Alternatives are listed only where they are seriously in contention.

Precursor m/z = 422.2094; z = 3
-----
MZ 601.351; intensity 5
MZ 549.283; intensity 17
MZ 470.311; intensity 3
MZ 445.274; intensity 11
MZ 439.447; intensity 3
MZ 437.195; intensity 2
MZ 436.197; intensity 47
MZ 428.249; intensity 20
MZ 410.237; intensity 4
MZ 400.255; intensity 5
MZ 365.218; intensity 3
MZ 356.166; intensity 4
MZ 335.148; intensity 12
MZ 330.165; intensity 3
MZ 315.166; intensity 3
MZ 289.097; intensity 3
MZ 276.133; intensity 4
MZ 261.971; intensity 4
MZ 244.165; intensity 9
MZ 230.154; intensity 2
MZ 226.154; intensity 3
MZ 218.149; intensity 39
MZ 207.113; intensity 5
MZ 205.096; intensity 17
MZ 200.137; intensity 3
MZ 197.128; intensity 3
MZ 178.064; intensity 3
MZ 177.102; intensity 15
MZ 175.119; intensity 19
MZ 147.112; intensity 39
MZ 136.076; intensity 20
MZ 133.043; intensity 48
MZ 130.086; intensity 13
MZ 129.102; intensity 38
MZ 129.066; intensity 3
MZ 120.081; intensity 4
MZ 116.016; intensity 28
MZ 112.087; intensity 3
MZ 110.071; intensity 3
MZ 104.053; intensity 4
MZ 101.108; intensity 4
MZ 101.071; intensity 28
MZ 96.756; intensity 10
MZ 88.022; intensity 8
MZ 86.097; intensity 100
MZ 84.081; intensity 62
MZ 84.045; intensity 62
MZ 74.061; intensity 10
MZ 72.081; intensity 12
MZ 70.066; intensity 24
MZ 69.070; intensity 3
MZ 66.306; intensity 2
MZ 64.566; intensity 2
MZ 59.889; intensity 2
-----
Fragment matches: {"175.119": "y1 +R", "335.148": "y2 +C[Carbamidomethyl]", "436.197": "y3 +T", "549.283": "y4 +L", "315.166": "b3 +KGE", "428.249": "b4 +I", "330.165": "y5-H2O++", "410.237": "b4-H2O", "101.108": "a1", "400.255": "a4", "74.061": "immonium T", "84.045": "immonium E-H2O", "84.081": "immonium K-NH3", "86.097": "immonium L/I", "101.071": "immonium Q", "112.087": "immonium R-NH3", "133.043": "immonium C(cam)"}
Suggested sequence: KGEIC[Carbamidomethyl]QLTC[Carbamidomethyl]R
How sure: very strong
Mass error: -0.0 ppm
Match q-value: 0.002
Observed mass: 1263.606 Da
Stretches of unproven order: K1-E3, C5-Q6

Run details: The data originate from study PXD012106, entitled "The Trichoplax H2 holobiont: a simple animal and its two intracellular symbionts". The biological source of the sample is Trichoplax sp. H2. Protein digestion was performed with trypsin. Measured on Q Exactive (HCD).